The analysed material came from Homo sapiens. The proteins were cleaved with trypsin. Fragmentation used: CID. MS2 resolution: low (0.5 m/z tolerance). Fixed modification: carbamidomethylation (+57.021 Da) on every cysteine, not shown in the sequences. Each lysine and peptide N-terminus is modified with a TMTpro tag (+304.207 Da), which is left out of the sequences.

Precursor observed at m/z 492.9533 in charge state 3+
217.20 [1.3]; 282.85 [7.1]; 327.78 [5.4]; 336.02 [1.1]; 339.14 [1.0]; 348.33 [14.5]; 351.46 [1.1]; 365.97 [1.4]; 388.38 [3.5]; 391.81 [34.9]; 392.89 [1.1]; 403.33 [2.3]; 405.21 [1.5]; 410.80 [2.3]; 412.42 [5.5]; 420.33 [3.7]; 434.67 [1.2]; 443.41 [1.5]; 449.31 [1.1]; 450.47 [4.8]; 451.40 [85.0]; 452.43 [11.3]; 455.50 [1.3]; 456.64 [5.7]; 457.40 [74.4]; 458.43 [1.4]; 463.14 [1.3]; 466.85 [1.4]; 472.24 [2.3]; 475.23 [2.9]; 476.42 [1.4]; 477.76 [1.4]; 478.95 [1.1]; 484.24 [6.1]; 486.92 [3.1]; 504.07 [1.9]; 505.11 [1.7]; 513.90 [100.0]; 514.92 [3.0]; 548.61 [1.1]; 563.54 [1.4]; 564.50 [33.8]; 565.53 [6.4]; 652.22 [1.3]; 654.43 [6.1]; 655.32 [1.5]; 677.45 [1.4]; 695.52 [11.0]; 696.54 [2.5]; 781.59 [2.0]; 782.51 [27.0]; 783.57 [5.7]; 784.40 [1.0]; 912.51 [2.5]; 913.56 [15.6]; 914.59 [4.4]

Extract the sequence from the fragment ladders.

The precursor m/z of 492.9533 at charge 3+ translates to a neutral mass of 1475.838 Da.

Reading from the C-terminal end, the y series starts at water plus a proton (19.018):
y1 451.40: +432.38 = K(+304.21)
y2 564.50: +113.10 = L/I
y3 695.52: +131.02 = M
Gap between the last y ion and the whole peptide (MH+): 781.33 = a gap of unknown composition

Beginning at a proton (1.007), read the b ions from the N-terminus:
b1 420.33: +419.32 = D with the terminal +304.21
b3 654.43: +234.10 = a mass that would fit A + Y, or F + S, or H + P, or M(+15.99) + S
b4 782.51: +128.08 = Q
b5 913.56: +131.05 = M
How far from the last b ion to MH+ minus water? 545.27 = a mass that would fit K(+304.21) + L/I

From these steps alone: D<234.10>QMLK. Each L may be isoleucine.

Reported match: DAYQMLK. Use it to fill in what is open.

234.10 Da is AY, whose residues add up to 234.100.
The whole peptide comes to 1475.830 Da, against 1475.838 measured.

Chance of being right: 0.99
Assigned peaks: 451.40 [y1 +K], 564.50 [y2 +L], 282.85 [y2++], 695.52 [y3 +M], 348.33 [y3++], 412.42 [y4++ +Q], 420.33 [b1 +D], 654.43 [b3 +AY], 782.51 [b4 +Q], 391.81 [b4++], 913.56 [b5 +M], 457.40 [b5++], 513.90 [b6++ +L], 452.43 [y1 isotope], 565.53 [y2 isotope], 655.32 [b3 isotope], 696.54 [y3 isotope], 783.57 [b4 isotope], 914.59 [b5 isotope]